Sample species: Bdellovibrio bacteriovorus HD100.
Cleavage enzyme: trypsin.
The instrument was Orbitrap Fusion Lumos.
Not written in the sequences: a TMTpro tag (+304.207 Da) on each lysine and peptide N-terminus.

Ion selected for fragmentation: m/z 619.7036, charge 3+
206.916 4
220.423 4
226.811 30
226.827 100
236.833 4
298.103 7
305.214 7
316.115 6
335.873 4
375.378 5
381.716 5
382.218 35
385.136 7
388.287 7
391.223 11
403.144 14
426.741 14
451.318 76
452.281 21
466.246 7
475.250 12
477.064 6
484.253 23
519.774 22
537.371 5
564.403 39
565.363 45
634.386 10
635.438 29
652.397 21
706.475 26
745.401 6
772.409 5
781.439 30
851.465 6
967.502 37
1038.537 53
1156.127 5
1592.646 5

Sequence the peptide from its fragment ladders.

Neutral precursor mass: 1856.089 Da, from m/z 619.7036 at charge 3+.

Series: y; read from: C-terminus; start: water plus a proton (19.018):
y1 451.318: +432.300 = K(+304.21)
y2 564.403: +113.085 = L/I
y3 635.438: +71.035 = A
y4 706.475: +71.037 = A
Step from the final y ion to the whole peptide (MH+): 1150.62 = an unassigned stretch

Reading the b ions from the N-terminus, with a proton (1.007) as the start:
b1 452.281: +451.274 = F with the terminal +304.21
b2 565.363: +113.082 = L/I
b3 652.397: +87.034 = S
b4 781.439: +129.042 = E
b ion 967.502: +186.063 = possibly W, or A + D, or E + G (order not shown)
b ion 1038.537: +71.035 = A

b 1038.537 plus y 706.475 differs from the neutral mass plus two protons by 113.09 = L/I

These singly charged ions give only part of the sequence: FLSE[186.063 Da]ALAALK. Any L could be I.

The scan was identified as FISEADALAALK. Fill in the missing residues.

The gap of 186.063 is AD, calculated 186.064.
Its calculated mass is 1856.090 Da, and the precursor gives 1856.089.

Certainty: 99%
Peak identities:
ion	m/z
y1	451.32
b7	1038.54
b2	565.36
y2	564.40
b6	967.50
b4	781.44
y3	635.44
y4	706.48
b1	452.28
b3	652.40
int. SEAD	403.14
b3-H2O	634.39
int. EAD-H2O	298.10
cleaved tag	305.21
int. EAD	316.12
a2	537.37